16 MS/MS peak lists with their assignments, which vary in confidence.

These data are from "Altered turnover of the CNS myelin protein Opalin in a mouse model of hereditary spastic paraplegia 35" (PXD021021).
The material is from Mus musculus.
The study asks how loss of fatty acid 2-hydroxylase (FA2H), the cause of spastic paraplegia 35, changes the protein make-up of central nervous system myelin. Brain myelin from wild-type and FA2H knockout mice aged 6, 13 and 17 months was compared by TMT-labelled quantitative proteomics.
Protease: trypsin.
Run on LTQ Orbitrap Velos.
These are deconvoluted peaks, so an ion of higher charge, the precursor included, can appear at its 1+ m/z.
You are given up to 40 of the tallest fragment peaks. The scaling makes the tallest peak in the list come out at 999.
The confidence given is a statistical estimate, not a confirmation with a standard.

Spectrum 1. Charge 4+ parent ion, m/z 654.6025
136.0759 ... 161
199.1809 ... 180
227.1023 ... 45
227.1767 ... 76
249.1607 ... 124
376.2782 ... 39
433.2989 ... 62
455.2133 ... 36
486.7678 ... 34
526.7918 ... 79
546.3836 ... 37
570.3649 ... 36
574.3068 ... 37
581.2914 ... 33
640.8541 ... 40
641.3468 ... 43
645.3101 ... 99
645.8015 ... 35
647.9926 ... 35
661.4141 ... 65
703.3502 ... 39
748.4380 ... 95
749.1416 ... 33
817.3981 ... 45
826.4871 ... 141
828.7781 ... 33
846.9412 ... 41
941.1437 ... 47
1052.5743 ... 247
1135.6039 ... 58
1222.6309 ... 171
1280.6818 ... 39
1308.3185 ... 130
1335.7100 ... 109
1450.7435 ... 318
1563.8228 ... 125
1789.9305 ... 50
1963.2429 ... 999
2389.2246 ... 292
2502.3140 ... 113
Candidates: {"LLGLRGESPELDLSYSHSDLGK(+229.16)": 0.99}
Modifications: a TMT 6/10/11-plex tag on K22
Cleavages seen: 15 of 21
Fragment ions: y1 at 376.28, y2 at 433.30, y3 at 546.38, y4 at 661.41, y5 at 748.44, y7++ at 486.77, y8 at 1135.60, y9 at 1222.63, y10 at 1335.71, y11 at 1450.74, y12 at 1563.82, y13++ at 846.94, y14 at 1789.93, y20 at 2389.22, y21 at 2502.31, b2 at 227.18, b8 at 826.49, b10 at 1052.57, b10++ at 526.79, b12 at 1280.68, b12++ at 640.85, a2 at 199.18, int(PE) at 227.10, int(PELD) at 455.21, immonium Y at 136.08

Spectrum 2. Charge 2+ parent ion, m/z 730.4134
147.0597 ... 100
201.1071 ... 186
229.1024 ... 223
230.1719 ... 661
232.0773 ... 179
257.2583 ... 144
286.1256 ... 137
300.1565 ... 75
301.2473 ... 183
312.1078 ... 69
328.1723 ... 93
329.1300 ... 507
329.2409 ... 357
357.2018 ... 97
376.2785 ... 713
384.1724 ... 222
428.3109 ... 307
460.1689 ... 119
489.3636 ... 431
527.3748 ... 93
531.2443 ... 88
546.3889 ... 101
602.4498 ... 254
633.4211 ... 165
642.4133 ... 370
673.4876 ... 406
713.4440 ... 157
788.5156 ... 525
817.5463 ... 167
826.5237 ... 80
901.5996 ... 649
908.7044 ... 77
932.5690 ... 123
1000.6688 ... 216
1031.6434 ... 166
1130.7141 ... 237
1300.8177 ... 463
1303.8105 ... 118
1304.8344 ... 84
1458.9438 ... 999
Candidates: {"C(+71.04)GPMVLDALIK(+229.16)": 0.99}
Modifications: propionamide on C1 and a TMT 6/10/11-plex tag on K11
Cleavages seen: 9 of 10
Fragment ions: y1 at 376.28, y2 at 489.36, y3 at 602.45, y4 at 673.49, y5 at 788.52, y6 at 901.60, y7 at 1000.67, b2 at 232.08, b3 at 329.13, b4 at 460.17, a1 at 147.06, int(GPM) at 286.13, int(LDA) at 300.16, int(PMV) at 328.17, cleaved tag at 230.17

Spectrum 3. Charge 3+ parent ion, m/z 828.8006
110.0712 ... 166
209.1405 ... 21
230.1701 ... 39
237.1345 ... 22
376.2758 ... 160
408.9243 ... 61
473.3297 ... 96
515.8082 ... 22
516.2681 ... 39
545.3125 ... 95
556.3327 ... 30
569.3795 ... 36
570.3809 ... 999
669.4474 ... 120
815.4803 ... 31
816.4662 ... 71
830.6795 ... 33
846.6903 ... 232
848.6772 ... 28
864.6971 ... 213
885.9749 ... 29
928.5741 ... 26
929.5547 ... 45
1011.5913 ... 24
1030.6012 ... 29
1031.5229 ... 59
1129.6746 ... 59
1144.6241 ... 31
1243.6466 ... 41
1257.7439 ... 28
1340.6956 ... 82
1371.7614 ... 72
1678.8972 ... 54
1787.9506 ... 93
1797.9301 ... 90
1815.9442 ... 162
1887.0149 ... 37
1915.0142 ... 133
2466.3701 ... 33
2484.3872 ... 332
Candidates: {"(+229.16)-SLN(+0.98)TGIITVQNYGSHVPPK(+229.16)": 0.98}
Modifications: a TMT 6/10/11-plex tag on the N-terminus, deamidation on N3 and a TMT 6/10/11-plex tag on K19
Cleavages seen: 11 of 18
Fragment ions: y1 at 376.28, y2 at 473.33, y3 at 570.38, y4 at 669.45, b3 at 545.31, b6 at 816.47, b7 at 929.55, b8 at 1030.60, b9 at 1129.67, b11 at 1371.76, b14 at 1678.90, b15 at 1815.94, b16 at 1915.01, b15-H2O at 1797.93, a15 at 1787.95, a16 at 1887.01, prec at 2484.39, int(HV-CO) at 209.14, int(HV) at 237.13, immonium H at 110.07, cleaved tag at 230.17

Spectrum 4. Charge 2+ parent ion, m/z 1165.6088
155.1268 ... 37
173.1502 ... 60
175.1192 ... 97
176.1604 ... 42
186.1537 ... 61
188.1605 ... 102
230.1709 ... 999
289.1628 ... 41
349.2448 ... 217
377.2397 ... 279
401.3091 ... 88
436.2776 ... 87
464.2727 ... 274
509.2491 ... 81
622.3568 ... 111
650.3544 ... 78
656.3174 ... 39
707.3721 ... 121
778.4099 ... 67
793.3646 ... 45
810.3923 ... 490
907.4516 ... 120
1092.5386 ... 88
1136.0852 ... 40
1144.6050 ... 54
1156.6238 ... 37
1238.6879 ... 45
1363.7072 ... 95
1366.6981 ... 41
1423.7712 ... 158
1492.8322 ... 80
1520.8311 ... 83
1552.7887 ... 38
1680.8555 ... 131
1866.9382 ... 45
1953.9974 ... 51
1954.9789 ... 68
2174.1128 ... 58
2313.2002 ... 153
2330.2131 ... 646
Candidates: {"(+229.16)-FSWGAEGQK(+229.16)PGFGYGGRA": 0.90}
Modifications: a TMT 6/10/11-plex tag on the N-terminus and a TMT 6/10/11-plex tag on K9
Cleavages seen: 7 of 17
Fragment ions: y10 at 1238.69, y12 at 1423.77, y13 at 1552.79, y15 at 1680.86, y16 at 1866.94, y17 at 1954.00, b1 at 377.24, b2 at 464.27, b3 at 650.35, b4 at 707.37, b5 at 778.41, b6 at 907.45, b8 at 1092.54, a1 at 349.24, a2 at 436.28, a3 at 622.36, prec at 2330.21, cleaved tag at 230.17

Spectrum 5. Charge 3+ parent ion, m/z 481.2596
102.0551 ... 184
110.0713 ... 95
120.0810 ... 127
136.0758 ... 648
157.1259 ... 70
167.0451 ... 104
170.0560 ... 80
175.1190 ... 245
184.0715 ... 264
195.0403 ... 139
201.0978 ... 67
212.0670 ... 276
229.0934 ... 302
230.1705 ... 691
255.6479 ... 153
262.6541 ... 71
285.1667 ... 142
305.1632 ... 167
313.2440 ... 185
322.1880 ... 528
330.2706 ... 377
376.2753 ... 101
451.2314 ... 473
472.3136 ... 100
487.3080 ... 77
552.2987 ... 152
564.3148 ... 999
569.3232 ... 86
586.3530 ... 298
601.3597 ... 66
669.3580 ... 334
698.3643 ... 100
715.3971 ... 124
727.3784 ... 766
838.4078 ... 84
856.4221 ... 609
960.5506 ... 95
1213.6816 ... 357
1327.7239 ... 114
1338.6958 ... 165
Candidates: {"NNK(+229.16)EYLEFR": 0.99}
Modifications: a TMT 6/10/11-plex tag on K3
Cleavages seen: 8 of 8
Fragment ions: y1 at 175.12, y2 at 322.19, y3 at 451.23, y4 at 564.31, y5 at 727.38, y6 at 856.42, y7 at 1213.68, y8 at 1327.72, b2 at 229.09, b3 at 586.35, b4 at 715.40, y2-NH3 at 305.16, y6-H2O at 838.41, b2-NH3 at 212.07, b3-NH3 at 569.32, b3-NH3++ at 285.17, b4-NH3 at 698.36, a2 at 201.10, int(K(+229.16)E) at 487.31, immonium E at 102.06, immonium F at 120.08, immonium Y at 136.08, cleaved tag at 230.17

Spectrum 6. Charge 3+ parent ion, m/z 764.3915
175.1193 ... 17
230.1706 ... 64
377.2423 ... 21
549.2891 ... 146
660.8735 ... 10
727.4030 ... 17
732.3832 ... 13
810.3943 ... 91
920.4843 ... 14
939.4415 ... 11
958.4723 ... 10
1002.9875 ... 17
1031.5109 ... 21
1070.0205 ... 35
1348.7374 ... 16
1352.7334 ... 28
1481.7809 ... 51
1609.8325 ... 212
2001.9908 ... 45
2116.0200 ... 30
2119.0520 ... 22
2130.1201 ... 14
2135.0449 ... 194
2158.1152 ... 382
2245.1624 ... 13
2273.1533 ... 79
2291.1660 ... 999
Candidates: {"(+229.16)-FSW(+31.99)GAEGQK(+229.16)PGFGYGGR": 0.35}
Fragment ions: y1 at 175.12, y11 at 1352.73, y14 at 1609.83, b1 at 377.24, b5 at 810.39, b6 at 939.44, b9 at 1481.78, b13++ at 920.48, b9-H2O++ at 732.38, prec at 2291.17, cleaved tag at 230.17

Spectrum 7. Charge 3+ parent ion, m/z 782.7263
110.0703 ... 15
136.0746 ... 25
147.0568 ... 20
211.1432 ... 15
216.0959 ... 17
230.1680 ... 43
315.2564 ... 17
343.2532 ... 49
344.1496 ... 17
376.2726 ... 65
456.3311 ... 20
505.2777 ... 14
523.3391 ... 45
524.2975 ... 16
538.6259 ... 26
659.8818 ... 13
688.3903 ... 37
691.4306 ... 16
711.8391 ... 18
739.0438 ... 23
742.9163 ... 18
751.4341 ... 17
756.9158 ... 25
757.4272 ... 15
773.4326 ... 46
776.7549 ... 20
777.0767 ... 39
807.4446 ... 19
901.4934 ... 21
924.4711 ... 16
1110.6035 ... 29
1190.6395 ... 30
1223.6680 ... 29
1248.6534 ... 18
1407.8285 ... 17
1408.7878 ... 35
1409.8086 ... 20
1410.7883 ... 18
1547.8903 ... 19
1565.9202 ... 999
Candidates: {"SQQQEPLLC(+71.04)PSYQSYFK(+229.16)": 0.90}
Modifications: propionamide on C9 and a TMT 6/10/11-plex tag on K17
Cleavages seen: 7 of 16
Fragment ions: y1 at 376.27, y2 at 523.34, y4 at 773.43, y5 at 901.49, y9++ at 711.84, b2 at 216.10, b3 at 344.15, b8 at 924.47, immonium Y at 136.07, cleaved tag at 230.17

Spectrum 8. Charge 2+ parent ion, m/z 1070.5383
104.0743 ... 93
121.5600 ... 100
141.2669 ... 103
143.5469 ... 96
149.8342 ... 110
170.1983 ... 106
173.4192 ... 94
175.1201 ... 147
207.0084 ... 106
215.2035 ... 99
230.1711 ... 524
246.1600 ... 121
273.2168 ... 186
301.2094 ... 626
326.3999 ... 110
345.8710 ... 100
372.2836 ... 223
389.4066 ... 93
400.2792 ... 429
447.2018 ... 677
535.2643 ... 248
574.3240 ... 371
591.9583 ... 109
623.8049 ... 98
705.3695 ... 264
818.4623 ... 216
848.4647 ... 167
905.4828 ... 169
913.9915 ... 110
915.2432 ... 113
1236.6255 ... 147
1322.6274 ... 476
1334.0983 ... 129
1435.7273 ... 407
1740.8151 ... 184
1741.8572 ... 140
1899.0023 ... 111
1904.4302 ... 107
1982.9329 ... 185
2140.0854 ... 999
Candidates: {"(+229.16)-AVC(+71.04)MLSNTTAIAEAW(+31.99)AR": 0.90}
Modifications: a TMT 6/10/11-plex tag on the N-terminus, propionamide on C3 and dioxidation on W15
Cleavages seen: 9 of 16
Fragment ions: y1 at 175.12, y2 at 246.16, y4 at 535.26, y12 at 1322.63, y13 at 1435.73, y15 at 1740.82, b1 at 301.21, b2 at 400.28, b3 at 574.32, b4 at 705.37, b5 at 818.46, b6 at 905.48, y3-NH3 at 447.20, a1 at 273.22, a2 at 372.28, prec at 2140.09, cleaved tag at 230.17

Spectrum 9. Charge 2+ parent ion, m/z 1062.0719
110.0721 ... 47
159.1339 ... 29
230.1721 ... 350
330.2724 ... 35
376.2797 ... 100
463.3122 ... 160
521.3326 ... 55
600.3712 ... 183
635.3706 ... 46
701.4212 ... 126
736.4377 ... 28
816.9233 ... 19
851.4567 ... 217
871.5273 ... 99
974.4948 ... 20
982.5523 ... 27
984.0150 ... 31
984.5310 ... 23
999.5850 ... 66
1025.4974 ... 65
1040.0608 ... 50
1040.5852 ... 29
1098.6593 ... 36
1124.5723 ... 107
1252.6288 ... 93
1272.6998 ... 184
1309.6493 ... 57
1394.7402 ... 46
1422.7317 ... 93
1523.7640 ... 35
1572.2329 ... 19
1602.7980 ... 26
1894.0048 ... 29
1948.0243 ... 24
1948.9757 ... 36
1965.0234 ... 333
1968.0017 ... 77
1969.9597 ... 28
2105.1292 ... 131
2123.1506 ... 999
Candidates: {"K(+229.16)YNTDC(+71.04)VQGLTHSK(+229.16)": 0.90, "(+229.16)-KYNTDC(+71.04)VQGLTHSK(+229.16)": 0.10}
Same sequence; the site is what is uncertain.
Modifications: a TMT 6/10/11-plex tag on K1, propionamide on C6 and a TMT 6/10/11-plex tag on K14
Cleavages seen: 11 of 13
Fragment ions, taking the likeliest candidate: y1 at 376.28, y2 at 463.31, y3 at 600.37, y4 at 701.42, y6 at 871.53, y7 at 999.59, y8 at 1098.66, y9 at 1272.70, b2 at 521.33, b3 at 635.37, b5 at 851.46, b6 at 1025.50, b7 at 1124.57, b8 at 1252.63, b9 at 1309.65, b10 at 1422.73, b11 at 1523.76, y7-NH3 at 982.55, a1 at 330.27, a10 at 1394.74, prec at 2123.15, immonium H at 110.07, cleaved tag at 230.17

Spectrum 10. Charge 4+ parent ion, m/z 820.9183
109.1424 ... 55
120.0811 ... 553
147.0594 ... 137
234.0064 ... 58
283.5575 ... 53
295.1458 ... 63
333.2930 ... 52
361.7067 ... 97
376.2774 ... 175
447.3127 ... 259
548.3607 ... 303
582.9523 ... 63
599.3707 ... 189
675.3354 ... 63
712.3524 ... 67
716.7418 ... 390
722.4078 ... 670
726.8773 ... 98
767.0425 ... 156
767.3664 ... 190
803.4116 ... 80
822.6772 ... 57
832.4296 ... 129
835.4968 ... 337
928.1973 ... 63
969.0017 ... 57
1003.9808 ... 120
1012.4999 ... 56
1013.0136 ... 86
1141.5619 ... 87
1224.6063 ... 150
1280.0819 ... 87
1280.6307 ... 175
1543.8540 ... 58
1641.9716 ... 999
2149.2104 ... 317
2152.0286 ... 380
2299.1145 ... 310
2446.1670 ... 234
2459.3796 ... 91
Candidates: {"(+229.16)-HTGPGILSM(+15.99)ANAGPNTN(+0.98)GSQFFIC(+71.04)TAK(+229.16)": 0.50, "(+229.16)-HTGP(+15.99)GILSMANAGPNTN(+0.98)GSQFFIC(+71.04)TAK(+229.16)": 0.30}
Same sequence; the site is what is uncertain.
Fragment ions, taking the likeliest candidate: y1 at 376.28, y2 at 447.31, y3 at 548.36, y4 at 722.41, y4++ at 361.71, y5 at 835.50, b13++ at 726.88, b15++ at 832.43, b19++ at 1012.50, b20 at 2152.03, b21 at 2299.11, b22 at 2446.17, b19-NH3++ at 1003.98, int(FF) at 295.15, immonium F at 120.08

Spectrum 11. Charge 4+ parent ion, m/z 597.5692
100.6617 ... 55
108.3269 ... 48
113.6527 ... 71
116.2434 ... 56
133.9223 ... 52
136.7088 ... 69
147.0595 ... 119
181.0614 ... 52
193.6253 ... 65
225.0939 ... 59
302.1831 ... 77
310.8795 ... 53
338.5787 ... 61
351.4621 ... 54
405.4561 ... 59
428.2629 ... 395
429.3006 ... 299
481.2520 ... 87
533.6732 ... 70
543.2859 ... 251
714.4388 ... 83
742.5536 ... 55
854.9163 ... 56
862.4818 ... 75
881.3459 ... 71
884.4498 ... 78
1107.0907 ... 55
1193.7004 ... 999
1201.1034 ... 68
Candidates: {"K(+229.16)AC(+71.04)ADATLSQITNNIDPVGR": 0.75, "(+229.16)-KAC(+71.04)ADATLSQITNNIDPVGR": 0.15}
Same sequence; the site is what is uncertain.
Fragment ions, taking the likeliest candidate: y4 at 428.26, y5 at 543.29, y8 at 884.45, b2 at 429.30, b3++ at 302.18, b7++ at 481.25, b19++ at 1107.09

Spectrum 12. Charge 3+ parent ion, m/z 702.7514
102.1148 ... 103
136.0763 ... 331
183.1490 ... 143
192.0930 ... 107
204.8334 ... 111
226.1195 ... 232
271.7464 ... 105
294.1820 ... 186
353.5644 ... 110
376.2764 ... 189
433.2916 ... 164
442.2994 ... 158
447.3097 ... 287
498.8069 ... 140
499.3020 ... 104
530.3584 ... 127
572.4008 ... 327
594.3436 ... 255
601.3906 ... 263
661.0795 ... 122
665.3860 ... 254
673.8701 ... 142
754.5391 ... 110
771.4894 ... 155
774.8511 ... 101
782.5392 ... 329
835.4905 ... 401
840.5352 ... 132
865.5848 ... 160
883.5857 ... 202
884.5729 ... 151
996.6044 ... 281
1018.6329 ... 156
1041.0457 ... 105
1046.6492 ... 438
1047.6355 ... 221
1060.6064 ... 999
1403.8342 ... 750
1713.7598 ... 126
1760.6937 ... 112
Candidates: {"K(+229.16)LTPITYPQGLAM(+15.99)AK(+229.16)": 0.85, "(+229.16)-KLTPITYPQGLAM(+15.99)AK(+229.16)": 0.15}
Same sequence; the site is what is uncertain.
Modifications: a TMT 6/10/11-plex tag on K1, oxidation on M13 and a TMT 6/10/11-plex tag on K15
Cleavages seen: 9 of 14
Fragment ions, taking the likeliest candidate: y1 at 376.28, y2 at 447.31, y3 at 594.34, y4 at 665.39, y6 at 835.49, y8 at 1060.61, b3 at 572.40, b5 at 782.54, b6 at 883.59, b6++ at 442.30, b7 at 1046.65, y4-CH4SO at 601.39, y8-CH4SO at 996.60, b6-H2O at 865.58, b6-H2O++ at 433.29, a5 at 754.54, int(PQ) at 226.12, immonium Y at 136.08

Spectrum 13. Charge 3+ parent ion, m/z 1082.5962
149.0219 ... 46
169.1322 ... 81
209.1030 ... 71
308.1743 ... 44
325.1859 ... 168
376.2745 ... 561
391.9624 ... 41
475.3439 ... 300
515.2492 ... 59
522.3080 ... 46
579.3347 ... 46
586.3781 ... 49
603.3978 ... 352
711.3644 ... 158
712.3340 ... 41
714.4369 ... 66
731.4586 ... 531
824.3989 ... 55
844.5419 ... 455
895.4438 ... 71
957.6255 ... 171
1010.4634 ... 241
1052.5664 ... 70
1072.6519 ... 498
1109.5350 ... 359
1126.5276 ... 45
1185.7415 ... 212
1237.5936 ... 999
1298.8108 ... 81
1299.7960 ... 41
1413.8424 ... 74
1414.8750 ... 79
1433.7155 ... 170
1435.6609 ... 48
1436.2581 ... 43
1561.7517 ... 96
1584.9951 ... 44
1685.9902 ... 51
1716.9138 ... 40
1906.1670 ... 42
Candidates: {"AHVTLGC(+71.04)AADVQPVQTGLDLLDILQQVK(+229.16)": 0.99}
Modifications: propionamide on C7 and a TMT 6/10/11-plex tag on K28
Cleavages seen: 20 of 27
Fragment ions: y1 at 376.27, y2 at 475.34, y3 at 603.40, y4 at 731.46, y5 at 844.54, y6 at 957.63, y7 at 1072.65, y8 at 1185.74, y9 at 1298.81, y10 at 1413.84, b2 at 209.10, b3 at 308.17, b5 at 522.31, b8 at 824.40, b9 at 895.44, b10 at 1010.46, b11 at 1109.54, b12 at 1237.59, b14 at 1433.72, b15 at 1561.75, y3-NH3 at 586.38, y4-NH3 at 714.44, int(VQP) at 325.19

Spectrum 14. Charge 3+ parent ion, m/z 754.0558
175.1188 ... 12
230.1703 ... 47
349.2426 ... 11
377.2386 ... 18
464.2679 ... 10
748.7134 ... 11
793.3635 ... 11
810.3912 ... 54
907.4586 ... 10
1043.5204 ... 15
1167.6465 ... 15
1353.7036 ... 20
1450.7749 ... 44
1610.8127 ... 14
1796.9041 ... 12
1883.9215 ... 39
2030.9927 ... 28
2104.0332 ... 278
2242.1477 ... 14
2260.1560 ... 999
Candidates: {"(+229.16)-FSWGAEGQ(+0.98)K(+229.16)PGFGYGGR": 0.90}
Modifications: a TMT 6/10/11-plex tag on the N-terminus, deamidation on Q8 and a TMT 6/10/11-plex tag on K9
Cleavages seen: 7 of 16
Fragment ions: y1 at 175.12, y8 at 810.39, y9 at 1167.65, y11 at 1353.70, y14 at 1610.81, y15 at 1796.90, y16 at 1883.92, b1 at 377.24, b2 at 464.27, b6 at 907.46, b9 at 1450.77, b16++ at 1043.52, y8-NH3 at 793.36, a1 at 349.24, prec at 2260.16, cleaved tag at 230.17

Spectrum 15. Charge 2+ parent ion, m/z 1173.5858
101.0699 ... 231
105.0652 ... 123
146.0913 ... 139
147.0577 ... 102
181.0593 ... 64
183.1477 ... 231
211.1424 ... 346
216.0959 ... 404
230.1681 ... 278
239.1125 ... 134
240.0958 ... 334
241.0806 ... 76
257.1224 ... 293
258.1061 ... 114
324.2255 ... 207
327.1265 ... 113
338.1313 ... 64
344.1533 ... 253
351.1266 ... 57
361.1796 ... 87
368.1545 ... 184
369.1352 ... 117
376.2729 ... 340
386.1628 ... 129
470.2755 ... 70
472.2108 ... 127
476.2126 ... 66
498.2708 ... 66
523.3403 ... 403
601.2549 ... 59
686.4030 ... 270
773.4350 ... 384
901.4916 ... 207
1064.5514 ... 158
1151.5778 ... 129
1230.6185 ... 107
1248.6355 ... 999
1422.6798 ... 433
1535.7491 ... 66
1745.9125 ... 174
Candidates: {"SQQQEPLLC(+71.04)PSYQSYFK(+229.16)": 0.99}
Modifications: propionamide on C9 and a TMT 6/10/11-plex tag on K17
Cleavages seen: 13 of 16
Fragment ions: y1 at 376.27, y2 at 523.34, y3 at 686.40, y4 at 773.44, y5 at 901.49, y6 at 1064.55, y7 at 1151.58, y8 at 1248.64, y9 at 1422.68, y12 at 1745.91, b2 at 216.10, b3 at 344.15, b4 at 472.21, b5 at 601.25, y8-H2O at 1230.62, b3-NH3 at 327.13, int(PL-CO) at 183.15, int(PL) at 211.14, int(QE-H2O) at 240.10, int(QQ) at 257.12, int(QE) at 258.11, int(PLL) at 324.23, int(QQE-H2O) at 368.15, int(QQE) at 386.16, int(PSYQ) at 476.21, int(PLLC(+71.04)) at 498.27, immonium Q at 101.07, cleaved tag at 230.17

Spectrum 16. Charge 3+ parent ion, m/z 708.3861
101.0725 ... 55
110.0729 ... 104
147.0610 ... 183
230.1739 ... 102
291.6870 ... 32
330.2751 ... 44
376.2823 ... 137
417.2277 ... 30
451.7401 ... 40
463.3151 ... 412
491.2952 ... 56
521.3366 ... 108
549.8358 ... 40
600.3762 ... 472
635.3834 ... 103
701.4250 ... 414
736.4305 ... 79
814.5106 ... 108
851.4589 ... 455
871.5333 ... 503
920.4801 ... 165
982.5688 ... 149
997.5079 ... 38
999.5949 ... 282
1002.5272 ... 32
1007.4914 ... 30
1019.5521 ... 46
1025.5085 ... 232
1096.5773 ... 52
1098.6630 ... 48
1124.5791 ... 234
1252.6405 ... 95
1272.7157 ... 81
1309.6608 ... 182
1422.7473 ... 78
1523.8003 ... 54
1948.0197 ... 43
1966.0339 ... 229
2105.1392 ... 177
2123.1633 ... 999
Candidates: {"(+229.16)-KYNTDC(+71.04)VQGLTHSK(+229.16)": 0.55, "K(+229.16)YNTDC(+71.04)VQGLTHSK(+229.16)": 0.35}
Same sequence; the site is what is uncertain.
Fragment ions, taking the likeliest candidate: y1 at 376.28, y2 at 463.32, y3 at 600.38, y4 at 701.43, y5 at 814.51, y6 at 871.53, y7 at 999.59, y8 at 1098.66, y8++ at 549.84, y9 at 1272.72, b2 at 521.34, b3 at 635.38, b4 at 736.43, b5 at 851.46, b6 at 1025.51, b7 at 1124.58, b8 at 1252.64, b9 at 1309.66, b10 at 1422.75, b11 at 1523.80, y3-H2O++ at 291.69, y7-NH3 at 982.57, y7-H2O++ at 491.30, b5-H2O++ at 417.23, b6-H2O at 1007.49, a1 at 330.28, a6 at 997.51, a7 at 1096.58, prec at 2123.16, immonium Q at 101.07, immonium H at 110.07, cleaved tag at 230.17